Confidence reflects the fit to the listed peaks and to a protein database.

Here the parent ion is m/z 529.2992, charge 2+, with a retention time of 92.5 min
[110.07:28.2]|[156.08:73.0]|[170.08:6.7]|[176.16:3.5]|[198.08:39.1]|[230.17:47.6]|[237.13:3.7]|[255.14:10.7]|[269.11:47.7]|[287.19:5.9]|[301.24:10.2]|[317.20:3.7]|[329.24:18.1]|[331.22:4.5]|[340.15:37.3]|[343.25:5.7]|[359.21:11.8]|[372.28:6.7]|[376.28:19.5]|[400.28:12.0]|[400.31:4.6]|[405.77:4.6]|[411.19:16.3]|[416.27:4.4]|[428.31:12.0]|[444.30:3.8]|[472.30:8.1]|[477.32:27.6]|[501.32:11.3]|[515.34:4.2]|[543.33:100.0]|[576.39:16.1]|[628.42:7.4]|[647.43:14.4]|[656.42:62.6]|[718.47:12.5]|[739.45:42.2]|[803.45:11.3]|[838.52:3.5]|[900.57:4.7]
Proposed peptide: [TMT6plex]-VVDLM[Oxidation]VH [confident, 99%]
Modifications: a TMT 6/10/11-plex tag on the N-terminus and oxidation on M5
Error: -0.2 ppm
Intensity explained: 57%
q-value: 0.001
Measured neutral mass: 1056.584 Da
Peptide ends: one end was not made by the enzyme
Residues whose order the peaks leave open: none
Fragment matches: 110.07 H immonium | 156.08 y1 | 230.17 cleaved tag | 237.13 y2-H2O | 255.14 y2 | 301.24 a1 | 329.24 b1 | 400.31 a2 | 428.31 b2 | 515.34 a3 | 543.33 b3 | 628.42 a4 | 656.42 b4 | 739.45 b5-CH4SO | 803.45 b5 | 838.52 b6-CH4SO

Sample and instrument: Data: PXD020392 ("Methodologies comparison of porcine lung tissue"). This sample is of Sus scrofa domesticus origin. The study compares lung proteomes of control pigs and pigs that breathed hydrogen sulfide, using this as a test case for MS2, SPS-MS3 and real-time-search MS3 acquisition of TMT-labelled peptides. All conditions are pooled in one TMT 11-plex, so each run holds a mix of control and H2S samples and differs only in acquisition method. The sample: material: lung tissue; tmt mix: control and hydrogen sulfide inhalation lung samples; fraction: fraction 4. Cleavage enzyme: trypsin. The instrument was Orbitrap Fusion Lumos, and the fragmentation method was HCD.